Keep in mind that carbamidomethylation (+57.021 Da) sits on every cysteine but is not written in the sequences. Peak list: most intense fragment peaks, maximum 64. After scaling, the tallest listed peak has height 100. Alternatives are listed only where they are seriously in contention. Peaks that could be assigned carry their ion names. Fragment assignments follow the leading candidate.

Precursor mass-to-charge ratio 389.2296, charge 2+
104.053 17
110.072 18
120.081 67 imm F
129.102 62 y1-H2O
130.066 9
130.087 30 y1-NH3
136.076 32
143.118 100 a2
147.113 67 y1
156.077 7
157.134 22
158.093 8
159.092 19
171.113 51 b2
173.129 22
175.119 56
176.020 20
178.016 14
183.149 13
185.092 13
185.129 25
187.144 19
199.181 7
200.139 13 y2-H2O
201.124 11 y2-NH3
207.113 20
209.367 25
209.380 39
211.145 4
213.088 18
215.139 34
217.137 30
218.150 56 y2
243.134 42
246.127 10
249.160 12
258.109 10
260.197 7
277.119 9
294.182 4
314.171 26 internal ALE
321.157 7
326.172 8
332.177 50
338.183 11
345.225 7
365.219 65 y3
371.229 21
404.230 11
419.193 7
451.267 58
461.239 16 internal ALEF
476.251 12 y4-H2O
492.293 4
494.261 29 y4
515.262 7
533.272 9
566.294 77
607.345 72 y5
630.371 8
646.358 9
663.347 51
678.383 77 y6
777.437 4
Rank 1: VALEFAK
Confidence: 98%
Mods: none
Monoisotopic mass: 776.4432 Da
Intensity explained: 45%
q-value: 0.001
Order taken from the database: none

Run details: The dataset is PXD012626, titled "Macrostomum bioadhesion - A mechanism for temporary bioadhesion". The sample was sourced from Macrostomum lignano. Peptides were produced with trypsin as the protease. Spectra from Q Exactive, fragmentation method HCD.